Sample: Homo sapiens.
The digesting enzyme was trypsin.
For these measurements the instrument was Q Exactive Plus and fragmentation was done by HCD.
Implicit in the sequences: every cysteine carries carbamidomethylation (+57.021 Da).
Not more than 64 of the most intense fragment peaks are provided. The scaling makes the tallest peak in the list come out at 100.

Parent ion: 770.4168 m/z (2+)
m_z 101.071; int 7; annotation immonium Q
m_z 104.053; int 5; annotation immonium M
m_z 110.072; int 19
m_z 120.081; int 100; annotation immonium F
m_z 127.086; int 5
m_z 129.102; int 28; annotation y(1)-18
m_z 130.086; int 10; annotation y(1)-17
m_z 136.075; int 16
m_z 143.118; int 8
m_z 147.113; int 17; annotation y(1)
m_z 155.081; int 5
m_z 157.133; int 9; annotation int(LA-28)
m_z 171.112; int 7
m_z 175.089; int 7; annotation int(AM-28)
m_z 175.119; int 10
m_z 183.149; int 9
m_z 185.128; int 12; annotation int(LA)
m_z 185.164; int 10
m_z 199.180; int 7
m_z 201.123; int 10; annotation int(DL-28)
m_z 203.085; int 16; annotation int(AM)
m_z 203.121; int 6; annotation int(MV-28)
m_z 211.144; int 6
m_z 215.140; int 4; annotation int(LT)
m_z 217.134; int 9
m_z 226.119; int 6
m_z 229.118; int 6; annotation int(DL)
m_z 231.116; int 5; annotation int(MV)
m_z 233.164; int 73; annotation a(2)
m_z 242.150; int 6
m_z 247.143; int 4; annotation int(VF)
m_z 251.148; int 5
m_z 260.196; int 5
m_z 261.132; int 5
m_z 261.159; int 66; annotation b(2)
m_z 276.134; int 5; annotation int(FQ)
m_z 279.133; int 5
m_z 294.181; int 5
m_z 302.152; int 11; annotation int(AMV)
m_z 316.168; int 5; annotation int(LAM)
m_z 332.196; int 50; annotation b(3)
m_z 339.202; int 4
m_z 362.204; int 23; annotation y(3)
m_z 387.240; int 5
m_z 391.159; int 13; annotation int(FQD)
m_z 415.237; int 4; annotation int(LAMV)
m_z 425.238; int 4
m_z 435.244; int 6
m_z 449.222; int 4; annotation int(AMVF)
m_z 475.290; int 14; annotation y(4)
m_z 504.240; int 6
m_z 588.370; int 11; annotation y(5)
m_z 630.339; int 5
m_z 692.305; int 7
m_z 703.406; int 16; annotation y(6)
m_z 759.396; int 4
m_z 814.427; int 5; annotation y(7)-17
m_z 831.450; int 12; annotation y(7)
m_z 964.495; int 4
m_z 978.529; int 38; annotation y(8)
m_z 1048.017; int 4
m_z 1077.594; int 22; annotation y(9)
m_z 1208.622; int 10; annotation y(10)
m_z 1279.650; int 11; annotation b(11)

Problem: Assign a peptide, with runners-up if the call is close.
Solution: FLAMVFQDLLTNK, probability 0.99

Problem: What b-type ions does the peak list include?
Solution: b2, b3 and b11.

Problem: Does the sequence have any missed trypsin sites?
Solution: Zero.

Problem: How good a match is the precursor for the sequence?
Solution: By calculation the m/z is 770.4156, which means an error of +1.5 ppm.